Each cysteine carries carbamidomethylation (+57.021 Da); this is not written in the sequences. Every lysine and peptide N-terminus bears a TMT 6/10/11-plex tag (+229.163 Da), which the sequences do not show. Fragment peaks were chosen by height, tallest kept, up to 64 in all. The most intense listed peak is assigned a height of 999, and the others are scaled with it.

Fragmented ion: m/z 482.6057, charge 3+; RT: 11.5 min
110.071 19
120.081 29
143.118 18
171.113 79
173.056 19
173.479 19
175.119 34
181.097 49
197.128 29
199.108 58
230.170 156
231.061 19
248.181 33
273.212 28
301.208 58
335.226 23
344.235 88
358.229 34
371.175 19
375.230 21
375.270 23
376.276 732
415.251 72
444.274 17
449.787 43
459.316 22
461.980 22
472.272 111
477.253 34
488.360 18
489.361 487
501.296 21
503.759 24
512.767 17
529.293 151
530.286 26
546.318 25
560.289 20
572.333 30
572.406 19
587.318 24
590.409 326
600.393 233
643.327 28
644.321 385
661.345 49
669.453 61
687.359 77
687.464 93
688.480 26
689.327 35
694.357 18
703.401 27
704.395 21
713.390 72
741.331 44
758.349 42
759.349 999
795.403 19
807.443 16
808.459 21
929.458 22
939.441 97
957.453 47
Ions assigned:
759.349	b7
376.276	y1
489.361	y2
644.321	b6
590.409	y3
230.170	cleaved tag
529.293	b5
472.272	b4
939.441	b9-18
687.464	y4
344.235	y4^2
171.113	internal-PT-28
415.251	b3
669.453	y4-18
199.108	internal-PT
301.208	b1
181.097	internal-PT-18
957.453	b9
741.331	b7-18
358.229	b2
273.212	a1
335.226	y4-18^2
929.458	a9
501.296	a5
231.061	internal-DD
173.056	internal-GD
444.274	a4
Proposed peptide: AGGGGDDPTIK
Chance of being right: 0.99
Modified residues: only the fixed ones
Chemical formula: C56[13C]8H106N14[15N]2O21
Calculated mass: 1444.7928 Da
Precursor error: +1.7 ppm
Share of listed intensity explained: 77%
Neutral mass: 1444.795 Da

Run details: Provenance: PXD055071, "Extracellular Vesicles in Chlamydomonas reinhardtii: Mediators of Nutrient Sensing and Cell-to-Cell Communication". The sample was taken from Chlamydomonas reinhardtii. Sample details: material: extracellular vesicles from culture medium. The digest was prepared with trypsin. Mass spectrometer: Orbitrap Fusion. Fragmentation method: HCD.